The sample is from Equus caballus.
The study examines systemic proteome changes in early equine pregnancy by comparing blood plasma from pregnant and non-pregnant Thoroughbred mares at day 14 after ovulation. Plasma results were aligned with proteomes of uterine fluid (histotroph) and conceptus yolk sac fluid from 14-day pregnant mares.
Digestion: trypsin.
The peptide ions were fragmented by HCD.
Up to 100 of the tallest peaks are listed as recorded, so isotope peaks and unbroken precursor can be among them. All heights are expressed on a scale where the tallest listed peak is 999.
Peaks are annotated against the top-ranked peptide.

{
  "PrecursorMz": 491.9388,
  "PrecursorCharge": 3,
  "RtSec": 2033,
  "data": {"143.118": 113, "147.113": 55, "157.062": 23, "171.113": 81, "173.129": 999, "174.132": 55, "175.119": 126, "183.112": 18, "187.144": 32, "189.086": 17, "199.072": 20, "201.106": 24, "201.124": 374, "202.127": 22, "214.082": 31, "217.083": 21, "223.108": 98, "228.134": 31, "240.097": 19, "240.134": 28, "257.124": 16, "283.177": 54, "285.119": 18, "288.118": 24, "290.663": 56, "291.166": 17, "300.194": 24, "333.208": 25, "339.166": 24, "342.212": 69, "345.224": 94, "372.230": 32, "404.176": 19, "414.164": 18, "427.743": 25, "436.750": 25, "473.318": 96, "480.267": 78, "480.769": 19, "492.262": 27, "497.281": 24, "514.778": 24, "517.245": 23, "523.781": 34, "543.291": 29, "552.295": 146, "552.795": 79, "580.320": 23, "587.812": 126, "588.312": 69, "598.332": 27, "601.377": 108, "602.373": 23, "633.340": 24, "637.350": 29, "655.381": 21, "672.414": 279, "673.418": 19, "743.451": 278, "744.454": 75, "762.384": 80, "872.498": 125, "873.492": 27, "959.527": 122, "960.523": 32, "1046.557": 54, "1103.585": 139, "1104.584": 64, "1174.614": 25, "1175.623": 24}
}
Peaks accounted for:
175.119  y1 +R
345.224  y3 +AV
473.318  y4 +K
601.377  y5 +Q
672.414  y6 +A
743.451  y7 +A
372.230  y7++
872.498  y8 +E
436.750  y8++
959.527  y9 +S
480.267  y9++
1046.557  y10 +S
523.781  y10++
1103.585  y11 +G
552.295  y11++
1174.614  y12 +A
587.812  y12++
637.350  y13++ +V
201.124  b2 +TV
300.194  b3 +V
427.743  y8-H2O++
514.778  y10-H2O++
543.291  y11-H2O++
183.112  b2-H2O
173.129  a2
143.118  int(VA-CO)
171.113  int(VA)
189.086  int(SE-CO)
199.072  int(SE-H2O)
217.083  int(SE)
228.134  int(VAG)
288.118  int(SEA)
174.132  a2 isotope
202.127  b2 isotope
480.769  y9++ isotope
552.795  y11++ isotope
588.312  y12++ isotope
673.418  y6 isotope
744.454  y7 isotope
960.523  y9 isotope
1104.584  y11 isotope
1175.623  y12 isotope
Peptide call: TVVAGSSEAAQKAVR
Certainty: very strong, 99%
Modified residues: none
Formula: C61H108N20O22
Monoisotopic mass: 1472.7947 Da
Bonds covered: 12 of 14
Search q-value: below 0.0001
Protein match: DDAH family member 2, ADMA-independent (DDAH2, F6TY61)
Organism: Equus caballus
Observed mass: 1472.795 Da
Order taken from the database: T1-V2, A13-V14
Likely also present: RKPDTIEVQQMK (3+), giving y1 147.113, b4 497.281, b5 598.332, y5 633.340, y6 762.384